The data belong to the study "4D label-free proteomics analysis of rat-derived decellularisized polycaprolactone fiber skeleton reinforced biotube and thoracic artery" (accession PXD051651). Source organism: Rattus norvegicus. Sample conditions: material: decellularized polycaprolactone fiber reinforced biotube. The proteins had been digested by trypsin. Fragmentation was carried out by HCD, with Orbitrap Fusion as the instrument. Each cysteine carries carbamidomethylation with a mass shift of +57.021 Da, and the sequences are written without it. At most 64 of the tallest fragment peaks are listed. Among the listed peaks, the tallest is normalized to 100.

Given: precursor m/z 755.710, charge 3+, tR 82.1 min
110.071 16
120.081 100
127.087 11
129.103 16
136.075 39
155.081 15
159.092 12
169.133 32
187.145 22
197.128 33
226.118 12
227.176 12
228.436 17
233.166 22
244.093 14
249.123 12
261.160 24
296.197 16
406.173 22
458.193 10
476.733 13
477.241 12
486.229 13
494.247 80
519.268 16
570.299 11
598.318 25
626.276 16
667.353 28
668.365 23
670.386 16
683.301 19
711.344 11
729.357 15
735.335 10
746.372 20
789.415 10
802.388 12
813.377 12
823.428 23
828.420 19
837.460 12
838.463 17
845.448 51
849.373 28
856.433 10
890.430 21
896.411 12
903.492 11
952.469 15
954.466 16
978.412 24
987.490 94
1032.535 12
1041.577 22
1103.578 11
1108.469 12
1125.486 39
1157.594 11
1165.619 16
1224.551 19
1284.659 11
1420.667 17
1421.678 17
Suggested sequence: IFVGNSQVPVVFENTDLHSY
Posterior probability: 0.90
Chemical formula: C104H153N25O32; Theoretical neutral mass: 2264.1113 Da; Explained intensity: 39%; Bonds covered: 9 of 19; Residues the ladder does not order: I1-F2, V3-Q7, P9-V10, T15-L17, H18-Y20
Fragment ions:
m/z 406.173: y3
m/z 735.335: y6
m/z 849.373: y7
m/z 978.412: y8
m/z 1125.486: y9
m/z 1224.551: y10
m/z 1420.667: y12
m/z 261.160: b2
m/z 746.372: b7
m/z 845.448: b8
m/z 1041.577: b10
m/z 1108.469: y9-17
m/z 729.357: b7-17
m/z 828.420: b8-17
m/z 233.166: a2
m/z 296.197: int VPV
m/z 110.071: imm(H)
m/z 120.081: imm(F)
m/z 136.075: imm(Y)
m/z 1421.678: y12 M+1